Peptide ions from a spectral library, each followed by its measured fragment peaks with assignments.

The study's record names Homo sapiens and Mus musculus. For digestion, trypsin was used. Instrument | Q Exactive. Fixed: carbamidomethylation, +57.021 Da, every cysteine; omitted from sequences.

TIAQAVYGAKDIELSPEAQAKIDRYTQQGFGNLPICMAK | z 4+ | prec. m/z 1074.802
296.123	8	?
414.234	8	b4
467.258	9	b5-H2O
485.271	19	b5
509.218	12	y4
566.327	12	b6-H2O
584.339	13	b6
596.349	23	?
603.303	8	?
680.858	7	b13^2
703.332	30	?
709.431	10	?
719.354	30	y6
729.387	8	b7-H2O
808.499	8	?
818.352	12	?
819.370	7	?
837.420	10	y22^3
890.456	6	?
912.791	35	y24^3
931.448	16	?
941.797	8	y25^3
942.144	15	?
942.463	19	y16^2
954.487	6	?
971.736	6	?
976.501	8	?
977.009	15	?
977.497	18	?
991.480	14	y17-NH3^2
1003.500	8	y9
1003.761	8	?
1010.496	11	?
1021.516	33	?
1021.766	42	?
1026.501	8	?
1056.519	11	y18^2
1060.560	16	?
1070.544	16	p-NH3^4
1070.793	23	p-NH3^4 iso1
1092.024	13	?
1098.890	8	?
1101.541	13	b11-NH3
1118.582	6	b11
1120.558	13	y19^2
1121.084	13	?
1121.558	13	?
1141.580	12	?
1150.563	10	y10
1156.091	9	y20^2
1156.584	20	y20^2 iso1
1165.588	10	?
1183.934	14	y32^3
1184.266	36	y32^3 iso1
1193.611	9	?
1203.568	20	?
1205.594	14	?
1207.603	14	y11
1210.126	8	?
1210.619	17	?
1211.602	8	y21-NH3^2
1220.121	11	y21^2
1231.639	8	?
1232.630	11	?
1233.609	8	?
1238.290	17	y33^3
1238.620	100	?
1239.584	38	?
1255.641	11	y22^2
1271.308	7	y34^3
1271.641	35	?
1274.629	6	?
1289.652	7	?
1295.317	23	?
1320.649	12	?
1332.646	10	?
1333.018	9	?
1338.003	8	?
1339.721	8	?
1360.174	6	y24-NH3^2
1360.710	18	b13
1361.348	10	y37^3
1361.686	54	?
1368.685	34	y24^2
1369.182	71	y24^2 iso1
1375.644	10	?
1377.196	8	?
1405.207	10	?
1405.720	32	?
1412.206	19	y25^2
1468.736	10	y26^2
1473.787	6	b14
1533.771	14	?
1534.250	9	?
1542.782	7	?
1550.759	17	?
1560.823	18	b15
1589.788	6	y28^2
1647.803	9	?
1672.787	6	?
ID confidence: very high, 99%